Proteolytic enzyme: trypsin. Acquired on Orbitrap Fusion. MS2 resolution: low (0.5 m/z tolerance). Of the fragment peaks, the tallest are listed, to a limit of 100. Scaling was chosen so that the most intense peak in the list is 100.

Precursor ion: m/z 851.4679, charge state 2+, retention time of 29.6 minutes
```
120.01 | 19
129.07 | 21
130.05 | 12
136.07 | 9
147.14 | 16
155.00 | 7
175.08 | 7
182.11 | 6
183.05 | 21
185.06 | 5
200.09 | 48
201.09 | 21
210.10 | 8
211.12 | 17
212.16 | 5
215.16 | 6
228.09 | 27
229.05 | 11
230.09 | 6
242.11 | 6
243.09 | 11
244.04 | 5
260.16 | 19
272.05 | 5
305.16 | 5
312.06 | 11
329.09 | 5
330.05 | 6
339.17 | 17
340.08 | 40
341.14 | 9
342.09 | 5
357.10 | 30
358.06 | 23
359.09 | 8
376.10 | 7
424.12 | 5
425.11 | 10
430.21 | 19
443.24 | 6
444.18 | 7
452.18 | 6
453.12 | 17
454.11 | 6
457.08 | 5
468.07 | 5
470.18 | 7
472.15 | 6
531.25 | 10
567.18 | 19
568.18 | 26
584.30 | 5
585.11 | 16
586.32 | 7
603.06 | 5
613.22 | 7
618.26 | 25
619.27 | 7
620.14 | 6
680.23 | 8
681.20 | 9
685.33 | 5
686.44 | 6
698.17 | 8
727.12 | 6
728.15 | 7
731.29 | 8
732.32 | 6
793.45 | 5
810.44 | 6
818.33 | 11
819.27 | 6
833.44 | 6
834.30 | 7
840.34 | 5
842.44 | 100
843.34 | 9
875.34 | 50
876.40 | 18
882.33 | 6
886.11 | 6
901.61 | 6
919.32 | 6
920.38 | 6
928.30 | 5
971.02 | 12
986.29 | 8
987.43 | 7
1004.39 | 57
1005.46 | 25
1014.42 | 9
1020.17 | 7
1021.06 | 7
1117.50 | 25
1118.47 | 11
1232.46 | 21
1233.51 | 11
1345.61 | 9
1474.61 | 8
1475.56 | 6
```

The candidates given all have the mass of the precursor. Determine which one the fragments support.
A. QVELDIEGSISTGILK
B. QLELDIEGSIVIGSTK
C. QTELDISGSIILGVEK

Choice A (QVELDIEGSISTGILK). Match counts for b and y ions: 19 for A, 3 for B and 5 for C.

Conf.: 0.99
Peak assignments:
147.14  y1
260.16  y2
430.21  y4
531.25  y5
618.26  y6
731.29  y7
818.33  y8
875.34  y9
1004.39  y10
1117.50  y11
1232.46  y12
1345.61  y13
1474.61  y14
228.09  b2
357.10  b3
470.18  b4
585.11  b5
698.17  b6
129.07  y1-H2O
242.11  y2-H2O
243.09  y2-NH3
210.10  b2-H2O
211.12  b2-NH3
339.17  b3-H2O
340.08  b3-NH3
452.18  b4-H2O
453.12  b4-NH3
567.18  b5-H2O
568.18  b5-NH3
680.23  b6-H2O
681.20  b6-NH3
810.44  b7-NH3
200.09  a2
329.09  a3
842.44  precursor-H2O(2+)
454.11  b4-NH3+i
619.27  y6+i
819.27  y8+i
876.40  y9+i
1005.46  y10+i
1118.47  y11+i
1233.51  y12+i
1475.56  y14+i